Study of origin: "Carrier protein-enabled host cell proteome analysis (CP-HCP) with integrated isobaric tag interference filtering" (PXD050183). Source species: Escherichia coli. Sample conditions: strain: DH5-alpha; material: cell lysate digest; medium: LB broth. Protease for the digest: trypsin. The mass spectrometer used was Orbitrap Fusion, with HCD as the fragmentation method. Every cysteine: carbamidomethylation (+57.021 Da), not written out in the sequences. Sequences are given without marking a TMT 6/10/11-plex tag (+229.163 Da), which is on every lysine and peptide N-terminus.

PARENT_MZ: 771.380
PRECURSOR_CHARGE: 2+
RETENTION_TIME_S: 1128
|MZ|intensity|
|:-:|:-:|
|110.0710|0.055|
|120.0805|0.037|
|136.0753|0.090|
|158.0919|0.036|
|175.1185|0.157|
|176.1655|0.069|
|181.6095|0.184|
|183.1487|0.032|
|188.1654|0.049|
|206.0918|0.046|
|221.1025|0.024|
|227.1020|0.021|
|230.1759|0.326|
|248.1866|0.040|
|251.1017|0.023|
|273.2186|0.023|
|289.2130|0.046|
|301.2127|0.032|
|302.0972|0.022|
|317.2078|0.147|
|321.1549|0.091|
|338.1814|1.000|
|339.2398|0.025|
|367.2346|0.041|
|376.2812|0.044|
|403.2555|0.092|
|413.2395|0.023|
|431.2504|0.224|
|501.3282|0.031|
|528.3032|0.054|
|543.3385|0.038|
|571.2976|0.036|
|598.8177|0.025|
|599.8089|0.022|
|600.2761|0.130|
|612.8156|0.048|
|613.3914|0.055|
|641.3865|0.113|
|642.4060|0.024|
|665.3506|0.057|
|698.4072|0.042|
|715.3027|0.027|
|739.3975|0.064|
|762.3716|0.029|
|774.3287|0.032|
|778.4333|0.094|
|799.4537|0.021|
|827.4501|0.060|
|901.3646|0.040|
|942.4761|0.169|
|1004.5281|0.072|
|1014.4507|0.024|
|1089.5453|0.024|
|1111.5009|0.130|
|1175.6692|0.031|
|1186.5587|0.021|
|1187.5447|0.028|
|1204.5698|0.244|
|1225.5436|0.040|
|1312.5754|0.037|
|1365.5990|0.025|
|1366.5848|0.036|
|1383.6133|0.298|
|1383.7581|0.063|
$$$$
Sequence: SNPLGEDFDYR
Reliability: near certain, 99%
Molecular formula: C65[13C]4H101N16[15N]O23
Explained intensity: 61%
Bond coverage: 10 of 10
Observed mass: 1540.745 Da
Marked peaks:
120.0805 immonium F
136.0753 immonium Y
158.0919 y1-NH3+
175.1185 y1+
289.2130 a1+
302.0972 internal GED
317.2078 b1+
321.1549 y2-NH3+
338.1814 y2+
403.2555 a2+
413.2395 b2-H2O+
431.2504 b2+
528.3032 b3+
600.2761 y4+
613.3914 a4+
641.3865 b4+
698.4072 b5+
715.3027 y5+
762.3716 parent-H2O++
799.4537 a6+
827.4501 b6+
901.3646 y7+
942.4761 b7+
1014.4507 y8+
1089.5453 b8+
1111.5009 y9+
1186.5587 b9-H2O+
1187.5447 b9-NH3+
1204.5698 b9+
1225.5436 y10+